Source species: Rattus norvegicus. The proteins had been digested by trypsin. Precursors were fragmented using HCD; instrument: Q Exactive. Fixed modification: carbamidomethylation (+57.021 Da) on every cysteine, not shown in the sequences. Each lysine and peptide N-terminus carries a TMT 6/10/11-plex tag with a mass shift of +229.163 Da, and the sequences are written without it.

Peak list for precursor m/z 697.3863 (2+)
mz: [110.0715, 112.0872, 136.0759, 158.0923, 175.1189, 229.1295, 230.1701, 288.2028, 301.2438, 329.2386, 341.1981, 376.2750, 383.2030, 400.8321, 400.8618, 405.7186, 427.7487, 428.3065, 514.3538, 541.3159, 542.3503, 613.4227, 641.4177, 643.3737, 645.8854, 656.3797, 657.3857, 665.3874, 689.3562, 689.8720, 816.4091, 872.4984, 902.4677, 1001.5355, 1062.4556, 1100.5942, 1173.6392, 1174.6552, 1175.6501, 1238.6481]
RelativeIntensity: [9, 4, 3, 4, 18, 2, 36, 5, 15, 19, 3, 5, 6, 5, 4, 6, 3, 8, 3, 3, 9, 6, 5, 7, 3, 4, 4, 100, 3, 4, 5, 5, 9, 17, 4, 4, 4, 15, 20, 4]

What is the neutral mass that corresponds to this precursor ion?
Subtract 1.00728 from the m/z and multiply the result by 2: 1392.758 Da.

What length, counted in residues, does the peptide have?
11 amino acid residues.

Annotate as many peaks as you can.
175.1189 y1, 288.2028 y2, 329.2386 b1, 428.3065 b2, 542.3503 b3, 641.4177 b4, 872.4984 b7, 158.0923 y1-NH3, 689.3562 y7-CH4SO, 902.4677 y9-CH4SO, 1001.5355 b8-H2O, 301.2438 a1, 514.3538 a3, 613.4227 a4, 665.3874 prec-CH4SO++, 112.0872 imm. R-NH3, 230.1701 intact tag

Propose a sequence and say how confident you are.
VVNVSSGM[Oxidation]SLR
Confidence in the match: 99%

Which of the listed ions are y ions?
y1 and y2.